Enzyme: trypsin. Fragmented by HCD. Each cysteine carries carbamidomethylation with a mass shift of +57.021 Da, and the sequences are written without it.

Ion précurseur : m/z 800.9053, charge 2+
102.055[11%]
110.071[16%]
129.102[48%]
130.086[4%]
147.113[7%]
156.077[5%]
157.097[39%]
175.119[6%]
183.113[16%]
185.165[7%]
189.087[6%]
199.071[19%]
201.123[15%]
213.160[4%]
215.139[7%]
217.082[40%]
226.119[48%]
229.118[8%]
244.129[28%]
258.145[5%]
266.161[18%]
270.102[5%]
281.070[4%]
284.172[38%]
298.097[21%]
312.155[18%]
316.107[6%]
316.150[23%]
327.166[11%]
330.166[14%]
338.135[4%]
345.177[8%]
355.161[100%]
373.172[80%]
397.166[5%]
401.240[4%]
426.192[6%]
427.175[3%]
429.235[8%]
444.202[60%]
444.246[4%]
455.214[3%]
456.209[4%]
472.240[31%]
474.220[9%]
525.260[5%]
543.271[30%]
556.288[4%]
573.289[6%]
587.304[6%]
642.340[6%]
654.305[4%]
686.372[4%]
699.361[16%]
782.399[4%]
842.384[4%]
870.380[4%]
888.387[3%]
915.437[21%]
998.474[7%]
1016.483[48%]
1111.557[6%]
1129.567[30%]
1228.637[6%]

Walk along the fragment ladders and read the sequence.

With a charge of 2+, the precursor at m/z 800.9053 amounts to 1599.796 Da as a neutral molecule.

y ladder (C-terminus first), start = water + proton (19.018):
y1 147.113: +128.095 = K
y2 284.172: +137.059 = H
y3 444.202: +160.030 = C(+57.02)
y4 543.271: +99.069 = V
y5 642.340: +99.069 = V
y6 699.361: +57.021 = G
y8 915.437: +216.076 = a gap (could be D + T, or E + S, in either order)
y9 1016.483: +101.046 = T
y10 1129.567: +113.084 = L/I
y11 1228.637: +99.070 = V
Subtracting the last y ion from MH+: 372.17 = perhaps W + W

In the b series, reading runs from the N-terminus and begins at a proton (1.007):
b ion 157.097: +156.090 = a gap (could be R, or G + V, in either order)
b ion 244.129: +87.032 = S
b ion 373.172: +129.043 = E
b ion 472.240: +99.068 = V
b ion 686.372: +214.132 = a gap (could be L/I + T, in either order)

Sequence with mass gaps: <gap 156.090>SEVLT<gap 216.076>GVVCHK. Leu and Ile weigh the same, so both are written L.

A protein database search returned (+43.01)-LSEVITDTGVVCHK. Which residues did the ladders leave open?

156.090 Da is (+43.01)-L, whose residues add up to 156.090.
216.076 Da is DT, whose residues add up to 216.075.
Whole peptide: calculated 1599.793 Da, measured 1599.796.

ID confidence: secure
Peaks accounted for:
mz,ion
102.055,imm E
110.071,imm H
129.102,a1
130.086,y1-NH3
147.113,y1
157.097,b1
185.165,int(VI-CO)
189.087,int(SE-CO)
199.071,int(SE-H2O)
201.123,int(EV-CO)
213.160,int(VI)
215.139,int(IT)
217.082,int(SE)
226.119,b2-H2O
229.118,int(EV)
244.129,b2
258.145,int(TGV)
266.161,y2-H2O
270.102,int(CH-CO)
284.172,y2
298.097,int(CH)
312.155,int(ITD-H2O)
316.150,int(SEV)
330.166,int(ITD)
345.177,a3
355.161,b3-H2O
373.172,b3
397.166,int(VCH)
426.192,y3-H2O
427.175,y3-NH3
429.235,int(SEVI)
444.202,y3
444.246,a4
472.240,b4
525.260,y4-H2O
543.271,y4
556.288,y10-H2O^2
642.340,y5
686.372,b6
699.361,y6
782.399,y7-H2O
915.437,y8
998.474,y9-H2O
1016.483,y9
1111.557,y10-H2O
1129.567,y10
1228.637,y11